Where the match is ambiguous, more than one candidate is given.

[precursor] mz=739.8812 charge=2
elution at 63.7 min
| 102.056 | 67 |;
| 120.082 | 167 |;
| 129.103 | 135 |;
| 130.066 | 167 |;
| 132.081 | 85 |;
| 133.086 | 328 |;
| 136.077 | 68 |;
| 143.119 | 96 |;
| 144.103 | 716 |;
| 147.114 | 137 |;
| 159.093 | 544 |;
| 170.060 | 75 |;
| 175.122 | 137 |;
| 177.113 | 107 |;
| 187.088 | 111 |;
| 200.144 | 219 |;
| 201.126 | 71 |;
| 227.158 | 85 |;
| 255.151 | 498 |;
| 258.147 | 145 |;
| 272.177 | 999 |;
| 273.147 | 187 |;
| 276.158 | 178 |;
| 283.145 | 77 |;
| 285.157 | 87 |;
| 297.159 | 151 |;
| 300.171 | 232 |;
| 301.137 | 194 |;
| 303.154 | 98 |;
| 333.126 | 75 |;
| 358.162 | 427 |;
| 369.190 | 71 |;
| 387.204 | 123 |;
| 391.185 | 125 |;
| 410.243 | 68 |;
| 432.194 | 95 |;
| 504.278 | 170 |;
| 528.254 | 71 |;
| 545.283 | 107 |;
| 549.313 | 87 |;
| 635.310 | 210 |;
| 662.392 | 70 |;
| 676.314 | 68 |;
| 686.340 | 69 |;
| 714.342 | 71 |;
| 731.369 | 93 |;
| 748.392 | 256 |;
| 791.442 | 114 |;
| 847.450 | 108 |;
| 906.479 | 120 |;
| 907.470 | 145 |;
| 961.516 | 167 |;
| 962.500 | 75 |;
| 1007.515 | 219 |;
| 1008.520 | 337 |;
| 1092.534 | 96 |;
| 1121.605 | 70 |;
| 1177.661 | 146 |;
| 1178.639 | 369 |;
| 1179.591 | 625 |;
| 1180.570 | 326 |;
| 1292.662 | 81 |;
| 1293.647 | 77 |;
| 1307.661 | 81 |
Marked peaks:
y1 +K	147.114
y2 +E	276.158
y3 +D	391.185
y5 +ML	635.310
y6 +L	748.392
y7 +V	847.450
y8 +N	961.516
y9 +M	1092.534
y10 +S	1179.591
y11 +L	1292.662
b2 +WL	300.171
b3 +S	387.204
y1-18	129.103
y2-18	258.147
b3-18	369.190
b6-17	714.342
a2	272.177
parent-17^2+	731.369
internal-SMN	333.126
internal-LDE	358.162
internal-SMNV	432.194
imm E	102.056
imm W	159.093
Peptide candidates:
1. WLSMNVLMLDEK - 99%
PTMs: none
Elemental formula: C66H107N15O19S2
Backbone bonds with an ion: 10 of 11
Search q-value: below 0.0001
Source protein: Glycine amidinotransferase, mitochondrial (GATM, P50440)
Measured neutral mass: 1477.748 Da

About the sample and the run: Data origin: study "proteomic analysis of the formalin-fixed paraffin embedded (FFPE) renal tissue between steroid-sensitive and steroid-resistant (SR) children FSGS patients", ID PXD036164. In terms of species, the sample is from Homo sapiens. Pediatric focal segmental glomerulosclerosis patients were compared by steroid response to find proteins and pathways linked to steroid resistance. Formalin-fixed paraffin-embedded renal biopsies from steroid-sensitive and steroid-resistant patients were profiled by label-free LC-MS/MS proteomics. Recorded for this sample: material: kidney biopsy, formalin-fixed paraffin-embedded; clinical group: focal segmental glomerulosclerosis (children). Digestion protease: trypsin. Peptides were fragmented with HCD and the spectra were recorded on Q Exactive HF.